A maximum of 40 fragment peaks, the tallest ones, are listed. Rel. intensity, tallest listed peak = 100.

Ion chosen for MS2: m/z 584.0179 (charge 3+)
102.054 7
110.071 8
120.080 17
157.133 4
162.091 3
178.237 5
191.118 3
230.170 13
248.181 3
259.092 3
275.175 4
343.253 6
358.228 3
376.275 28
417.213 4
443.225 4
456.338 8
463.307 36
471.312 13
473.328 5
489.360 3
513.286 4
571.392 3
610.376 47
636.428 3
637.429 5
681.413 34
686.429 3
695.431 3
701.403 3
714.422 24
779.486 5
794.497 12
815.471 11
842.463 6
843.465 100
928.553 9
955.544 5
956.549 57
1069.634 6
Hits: {"(tmt)-LLEEEIIAFSK(tmt)": 0.99}
Formula: C76[13C]8H138N14[15N]2O23 | Calculated mass: 1749.0330 Da | Precursor error: -0.6 ppm | Matched intensity: 81% | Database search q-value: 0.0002 | Source protein: Septin-type G domain-containing protein (SEPTIN10, A0ABI7VX35) | Protein's organism: Felis catus | Measured neutral mass: 1749.032 Da
Peak annotations:
| m/z | ion |
|---|---|
| 102.054 | E immonium |
| 120.080 | F immonium |
| 230.170 | intact tag |
| 259.092 | internal-EE |
| 343.253 | b1+ |
| 376.275 | y1+ |
| 456.338 | b2+ |
| 463.307 | y2+ |
| 610.376 | y3+ |
| 681.413 | y4+ |
| 686.429 | a4+ |
| 714.422 | b4+ |
| 794.497 | y5+ |
| 815.471 | a5+ |
| 843.465 | b5+ |
| 928.553 | a6+ |
| 956.549 | b6+ |
| 1069.634 | b7+ |

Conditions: Organism of origin: Felis catus. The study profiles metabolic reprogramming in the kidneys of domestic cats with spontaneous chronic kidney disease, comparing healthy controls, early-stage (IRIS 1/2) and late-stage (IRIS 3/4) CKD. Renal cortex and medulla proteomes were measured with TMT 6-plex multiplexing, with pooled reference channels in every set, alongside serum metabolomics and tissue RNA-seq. Proteins were cut into peptides with trypsin. Instrument = Orbitrap Fusion Lumos.